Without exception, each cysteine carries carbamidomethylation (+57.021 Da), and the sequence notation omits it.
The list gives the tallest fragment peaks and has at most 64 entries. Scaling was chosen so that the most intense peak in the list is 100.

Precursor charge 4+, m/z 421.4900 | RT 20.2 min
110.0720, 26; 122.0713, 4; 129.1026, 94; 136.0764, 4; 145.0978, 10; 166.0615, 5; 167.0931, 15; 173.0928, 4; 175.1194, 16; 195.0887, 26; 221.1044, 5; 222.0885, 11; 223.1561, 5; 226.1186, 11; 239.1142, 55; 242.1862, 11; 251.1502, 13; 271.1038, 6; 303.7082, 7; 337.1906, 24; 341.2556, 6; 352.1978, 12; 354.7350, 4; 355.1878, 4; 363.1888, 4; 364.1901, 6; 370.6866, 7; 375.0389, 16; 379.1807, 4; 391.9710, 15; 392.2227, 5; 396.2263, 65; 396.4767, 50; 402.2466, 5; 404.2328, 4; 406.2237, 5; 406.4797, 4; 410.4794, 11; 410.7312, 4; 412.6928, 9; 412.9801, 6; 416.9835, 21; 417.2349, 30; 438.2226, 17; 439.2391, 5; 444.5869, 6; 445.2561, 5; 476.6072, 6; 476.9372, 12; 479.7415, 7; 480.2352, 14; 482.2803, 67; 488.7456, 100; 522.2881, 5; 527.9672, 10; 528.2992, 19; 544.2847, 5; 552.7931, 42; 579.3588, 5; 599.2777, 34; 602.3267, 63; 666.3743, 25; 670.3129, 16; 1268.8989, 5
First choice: THLKVKTSDRDLNR
Probability: 0.99
PTMs: none
Mass error: +5.1 ppm
Explained intensity: 65%
Source protein: Cyclic nucleotide-gated channel alpha-3 (CNGA3, Q16281)
Ions assigned: y8^2+ (488.75) | y12^3+ (482.28) | y13^4+ (396.23) | y10^2+ (602.33) | b2 (239.11) | y13^4+ iso1 (396.48) | y9^2+ (552.79) | precursor-17^4+ (417.23) | imm H (110.07) | y11^2+ (666.37) | y5^2+ (337.19) | precursor-18^4+ (416.98) | y13^3+ iso1 (528.30) | y7^2+ (438.22) | y1 (175.12) | y8-17^2+ (480.24) | int HL (251.15) | b3 (352.20) | int LK (242.19) | y13^3+ (527.97) | y8-18^2+ (479.74) | int LKV (341.26) | y11^3+ (444.59) | y3 (402.25) | b5 (579.36) | int HL-28 (223.16) | y9-17^2+ (544.28) | b2-18 (221.10)

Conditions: This sample is of Homo sapiens origin. Proteins were subjected to digestion with trypsin. Note that fragmentation was by HCD.